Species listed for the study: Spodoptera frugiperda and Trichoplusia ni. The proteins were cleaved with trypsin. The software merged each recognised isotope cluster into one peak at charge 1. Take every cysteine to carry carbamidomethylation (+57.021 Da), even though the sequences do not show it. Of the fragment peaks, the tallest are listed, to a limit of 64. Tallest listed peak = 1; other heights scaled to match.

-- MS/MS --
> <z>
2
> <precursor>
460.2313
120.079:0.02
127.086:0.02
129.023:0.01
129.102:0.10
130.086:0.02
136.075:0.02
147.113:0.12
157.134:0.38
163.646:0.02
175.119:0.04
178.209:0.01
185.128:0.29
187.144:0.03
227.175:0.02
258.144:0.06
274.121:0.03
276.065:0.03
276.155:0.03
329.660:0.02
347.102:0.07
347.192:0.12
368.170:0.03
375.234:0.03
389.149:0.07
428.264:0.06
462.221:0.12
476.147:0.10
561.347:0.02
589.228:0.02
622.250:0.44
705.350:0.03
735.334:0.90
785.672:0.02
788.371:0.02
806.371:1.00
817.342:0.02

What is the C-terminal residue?
It is lysine (K).

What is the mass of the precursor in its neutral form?
918.448 Da = 2 × (m/z − 1.00728).

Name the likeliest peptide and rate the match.
IALCDAEK
Assignment confidence: 95%
Not ruled out: IAICDAEK 5%
I/L variants: identical fragment masses.

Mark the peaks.
* 147.113 = y1 +K
* 276.155 = y2 +E
* 347.192 = y3 +A
* 462.221 = y4 +D
* 622.250 = y5 +C
* 735.334 = y6 +L
* 368.170 = y6(2+)
* 806.371 = y7 +A
* 185.128 = b2 +IA
* 129.102 = y1-H2O
* 130.086 = y1-NH3
* 258.144 = y2-H2O
* 157.134 = a2
* 274.121 = int. LC
* 276.065 = int. CD
* 347.102 = int. CDA
* 389.149 = int. LCD
* 476.147 = int. CDAE

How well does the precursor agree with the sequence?
The deviation from the calculated m/z of 460.2313 is 0.0 ppm.

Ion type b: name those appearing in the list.
b2.